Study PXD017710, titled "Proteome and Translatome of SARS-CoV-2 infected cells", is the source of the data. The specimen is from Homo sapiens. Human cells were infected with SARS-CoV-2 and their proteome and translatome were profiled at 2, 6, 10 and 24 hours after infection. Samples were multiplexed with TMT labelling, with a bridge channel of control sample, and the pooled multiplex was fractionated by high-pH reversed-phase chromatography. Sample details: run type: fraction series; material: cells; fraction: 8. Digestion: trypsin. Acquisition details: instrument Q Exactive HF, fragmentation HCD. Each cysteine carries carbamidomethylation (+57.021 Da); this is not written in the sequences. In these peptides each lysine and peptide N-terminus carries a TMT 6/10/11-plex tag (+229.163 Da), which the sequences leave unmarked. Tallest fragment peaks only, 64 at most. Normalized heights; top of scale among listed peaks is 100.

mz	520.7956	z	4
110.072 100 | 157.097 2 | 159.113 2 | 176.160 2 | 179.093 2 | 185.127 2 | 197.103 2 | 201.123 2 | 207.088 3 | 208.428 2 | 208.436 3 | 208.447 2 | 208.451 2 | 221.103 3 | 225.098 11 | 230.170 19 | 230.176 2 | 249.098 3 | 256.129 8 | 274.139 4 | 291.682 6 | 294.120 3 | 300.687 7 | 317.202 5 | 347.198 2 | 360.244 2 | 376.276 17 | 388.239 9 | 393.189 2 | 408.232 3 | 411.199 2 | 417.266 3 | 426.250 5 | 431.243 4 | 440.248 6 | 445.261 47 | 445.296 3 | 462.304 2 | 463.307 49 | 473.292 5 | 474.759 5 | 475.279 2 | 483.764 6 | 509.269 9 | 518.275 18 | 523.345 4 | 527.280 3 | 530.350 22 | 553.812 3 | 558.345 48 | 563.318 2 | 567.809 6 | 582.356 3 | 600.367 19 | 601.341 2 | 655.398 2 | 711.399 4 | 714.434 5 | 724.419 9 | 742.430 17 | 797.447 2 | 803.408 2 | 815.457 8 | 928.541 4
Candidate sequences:
#1 SAGLPSHSSVISQHSK (confidence 99%)
Chemical formula: C84[13C]8H152N24[15N]2O28
Calculated monoisotopic mass: 2079.1478 Da
Mass error: +2.6 ppm
Share of listed intensity explained: 88%
Cleavages seen: 14 of 15
Protein's organism: Homo sapiens
Measured neutral mass: 2079.153 Da
Residues the ladder does not order: S12-Q13
Annotation:
imm H: 110.072
int(SH-CO): 197.103
int(IS): 201.123
int(SH-H2O): 207.088
int(SH): 225.098
intact tag: 230.170
int(SSV-H2O): 256.129
int(SSV): 274.139
y3-H2O²⁺: 291.682
y3²⁺: 300.687
b1: 317.202
a2: 360.244
y1: 376.276
b2: 388.239
y5²⁺: 408.232
int(HSSV): 411.199
a3: 417.266
b7-H2O²⁺: 431.243
b7²⁺: 440.248
b3: 445.261
y2-H2O: 445.296
y2: 463.307
b8-H2O²⁺: 474.759
b8²⁺: 483.764
b9-H2O²⁺: 518.275
b9²⁺: 527.280
a4: 530.350
b4: 558.345
b10-H2O²⁺: 567.809
y3-H2O: 582.356
y3: 600.367
y9²⁺: 601.341
b5: 655.398
y4-NH3: 711.399
a6: 714.434
b6-H2O: 724.419
b6: 742.430
y5-H2O: 797.447
y5: 815.457
y6: 928.541